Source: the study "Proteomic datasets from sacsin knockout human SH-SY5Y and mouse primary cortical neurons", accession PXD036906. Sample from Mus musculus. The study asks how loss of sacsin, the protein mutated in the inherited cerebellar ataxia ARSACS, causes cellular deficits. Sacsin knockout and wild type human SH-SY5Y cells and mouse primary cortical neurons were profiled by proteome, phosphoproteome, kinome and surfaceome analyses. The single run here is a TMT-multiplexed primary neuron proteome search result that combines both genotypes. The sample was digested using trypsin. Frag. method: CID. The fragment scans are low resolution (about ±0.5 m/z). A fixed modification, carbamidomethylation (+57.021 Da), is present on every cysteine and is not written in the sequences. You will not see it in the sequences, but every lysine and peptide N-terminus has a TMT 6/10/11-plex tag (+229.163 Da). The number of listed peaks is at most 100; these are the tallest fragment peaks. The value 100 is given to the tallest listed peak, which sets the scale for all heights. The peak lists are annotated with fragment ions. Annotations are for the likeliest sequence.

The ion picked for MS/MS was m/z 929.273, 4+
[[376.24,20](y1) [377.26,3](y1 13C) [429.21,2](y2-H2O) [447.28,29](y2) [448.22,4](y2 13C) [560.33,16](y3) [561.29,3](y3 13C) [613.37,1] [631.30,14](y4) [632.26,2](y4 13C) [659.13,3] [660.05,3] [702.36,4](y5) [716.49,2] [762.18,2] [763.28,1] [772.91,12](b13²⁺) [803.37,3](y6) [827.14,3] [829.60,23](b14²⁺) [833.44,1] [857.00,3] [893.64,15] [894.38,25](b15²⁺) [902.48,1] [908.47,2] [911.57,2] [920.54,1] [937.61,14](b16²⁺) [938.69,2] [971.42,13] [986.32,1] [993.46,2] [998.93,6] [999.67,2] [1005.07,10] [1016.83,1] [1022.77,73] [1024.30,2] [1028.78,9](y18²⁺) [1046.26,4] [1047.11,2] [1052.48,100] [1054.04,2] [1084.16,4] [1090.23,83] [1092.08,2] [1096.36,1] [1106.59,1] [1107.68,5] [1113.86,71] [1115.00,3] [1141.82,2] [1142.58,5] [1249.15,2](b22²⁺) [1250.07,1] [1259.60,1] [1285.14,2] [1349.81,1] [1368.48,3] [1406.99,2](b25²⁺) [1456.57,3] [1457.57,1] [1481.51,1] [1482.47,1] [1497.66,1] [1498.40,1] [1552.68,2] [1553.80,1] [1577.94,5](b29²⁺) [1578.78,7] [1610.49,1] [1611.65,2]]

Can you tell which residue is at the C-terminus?
K, lysine.

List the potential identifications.
RLSNVSSSGSINLLESPQLATLAEDVTAALAK, 0.99

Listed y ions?
y1, y2, y3, y4, y5, y6 and y18.

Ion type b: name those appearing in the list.
b13, b14, b15, b16, b22, b25 and b29.